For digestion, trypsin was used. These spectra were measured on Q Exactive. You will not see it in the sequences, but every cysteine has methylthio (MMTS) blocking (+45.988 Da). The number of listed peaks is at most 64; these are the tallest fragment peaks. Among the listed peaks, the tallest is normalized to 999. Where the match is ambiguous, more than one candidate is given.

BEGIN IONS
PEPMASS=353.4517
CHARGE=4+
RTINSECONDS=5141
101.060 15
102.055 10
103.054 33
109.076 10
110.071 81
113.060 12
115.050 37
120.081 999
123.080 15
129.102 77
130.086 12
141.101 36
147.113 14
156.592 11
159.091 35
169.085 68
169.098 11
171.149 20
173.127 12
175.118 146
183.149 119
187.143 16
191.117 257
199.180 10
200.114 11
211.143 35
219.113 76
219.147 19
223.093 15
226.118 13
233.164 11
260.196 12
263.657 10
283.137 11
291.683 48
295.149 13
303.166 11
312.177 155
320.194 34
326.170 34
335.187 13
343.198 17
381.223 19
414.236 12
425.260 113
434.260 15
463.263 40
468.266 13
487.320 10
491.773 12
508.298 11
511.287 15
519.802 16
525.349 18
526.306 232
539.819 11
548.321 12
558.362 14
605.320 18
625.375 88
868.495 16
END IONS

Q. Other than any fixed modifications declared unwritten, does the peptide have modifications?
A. Yes. Reportable: a diglycine remnant of ubiquitin on K6.

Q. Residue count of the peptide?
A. It contains 11 residues.

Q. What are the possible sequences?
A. FAPLDK(gg)VTLHR (90%)

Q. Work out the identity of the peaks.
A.
Imm-H 110.07
Imm-F 120.08
AP-CO internal 141.10
y2++ 156.59
AP internal 169.10
y1 175.12
PL-CO internal 183.15
a2 191.12
PL internal 211.14
b2 219.11
y4++ 263.66
y2-NH3 295.15
y2 312.18
PLD internal 326.17
y3 425.26
y6++ 434.26
y7++ 491.77
y4-H2O 508.30
y4 526.31
y8++ 548.32
y5 625.38

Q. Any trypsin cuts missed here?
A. Zero.